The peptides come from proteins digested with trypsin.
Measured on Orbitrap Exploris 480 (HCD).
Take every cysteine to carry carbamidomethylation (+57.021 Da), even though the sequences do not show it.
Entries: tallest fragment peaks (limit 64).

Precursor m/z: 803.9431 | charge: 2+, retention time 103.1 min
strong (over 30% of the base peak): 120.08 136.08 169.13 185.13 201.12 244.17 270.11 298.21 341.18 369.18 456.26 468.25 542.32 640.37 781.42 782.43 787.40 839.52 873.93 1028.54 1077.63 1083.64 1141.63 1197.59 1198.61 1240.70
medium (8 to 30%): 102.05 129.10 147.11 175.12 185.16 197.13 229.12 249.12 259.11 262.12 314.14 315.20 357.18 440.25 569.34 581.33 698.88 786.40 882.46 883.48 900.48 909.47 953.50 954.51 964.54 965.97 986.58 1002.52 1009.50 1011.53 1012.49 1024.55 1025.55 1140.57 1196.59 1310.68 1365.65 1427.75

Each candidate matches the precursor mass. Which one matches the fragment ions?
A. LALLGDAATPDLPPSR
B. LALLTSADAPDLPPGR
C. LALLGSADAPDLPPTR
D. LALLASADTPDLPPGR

Result: A, LALLGDAATPDLPPSR. A count of matched b and y ions gives 10 for A, 4 for B, 5 for C and 4 for D.

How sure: almost certain, 99%
Assignments:
y(1)	175.12
y(4)	456.26
y(5)	569.34
y(7)	781.42
y(8)	882.46
y(9)	953.50
y(10)	1024.55
y(12)	1196.59
b(2)	185.13
b(3)	298.21
y(9)-H2O²⁺	468.25
Probable co-eluting peptide: DGPVVIQLM[+15.9949]PEVAPK, 2+, precursor 804.94. Ions: y(1) 147.11, y(2) 244.17, b(3) 270.11, y(3) 315.20, b(4) 369.18, b(6) 581.33, y(6) 640.37, y(7) 787.40, y(8) 900.48, y(9) 1028.54, y(10) 1141.63, y(11) 1240.70